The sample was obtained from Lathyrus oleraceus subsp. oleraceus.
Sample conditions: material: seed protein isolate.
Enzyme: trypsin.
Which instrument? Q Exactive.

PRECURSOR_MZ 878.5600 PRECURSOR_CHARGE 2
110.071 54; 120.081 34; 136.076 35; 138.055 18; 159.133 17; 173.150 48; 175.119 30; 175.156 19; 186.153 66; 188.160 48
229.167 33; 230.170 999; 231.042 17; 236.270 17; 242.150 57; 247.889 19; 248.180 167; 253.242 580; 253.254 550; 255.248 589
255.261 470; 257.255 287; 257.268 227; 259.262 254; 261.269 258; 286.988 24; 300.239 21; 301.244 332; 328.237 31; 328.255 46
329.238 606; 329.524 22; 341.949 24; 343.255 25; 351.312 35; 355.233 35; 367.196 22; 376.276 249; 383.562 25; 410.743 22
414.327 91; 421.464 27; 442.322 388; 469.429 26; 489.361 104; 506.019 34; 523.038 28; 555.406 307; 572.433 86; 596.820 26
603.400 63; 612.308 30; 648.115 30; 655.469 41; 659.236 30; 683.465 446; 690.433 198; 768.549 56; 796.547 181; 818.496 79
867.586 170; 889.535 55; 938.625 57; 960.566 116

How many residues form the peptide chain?
Residues: 12.

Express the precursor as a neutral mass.
A neutral mass of 1755.105 Da follows from (m/z − 1.00728) × 2.

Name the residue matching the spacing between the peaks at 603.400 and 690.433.
The gap amounts to 87.033; the matching residue is serine (S) at residue mass 87.032.

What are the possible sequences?
1. (tmt)-VILQLAAQSNLK(tmt) (secure)

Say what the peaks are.
230.170  cleaved tag
301.244  a1
329.238  b1
355.233  int(ILQ)
376.276  y1
414.327  a2
442.322  b2
489.361  y2
555.406  b3
603.400  y3
655.469  a4
683.465  b4
690.433  y4
768.549  a5
796.547  b5
818.496  y5
867.586  b6
889.535  y6
938.625  b7
960.566  y7

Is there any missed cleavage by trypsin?
No missed cleavages.

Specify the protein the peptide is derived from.
aldehyde dehydrogenase (NAD(+)) (KIW84_043710, A0A9D5APG0, Pisum sativum), residues 292 to 303 (other genes whose proteins hold it: 1).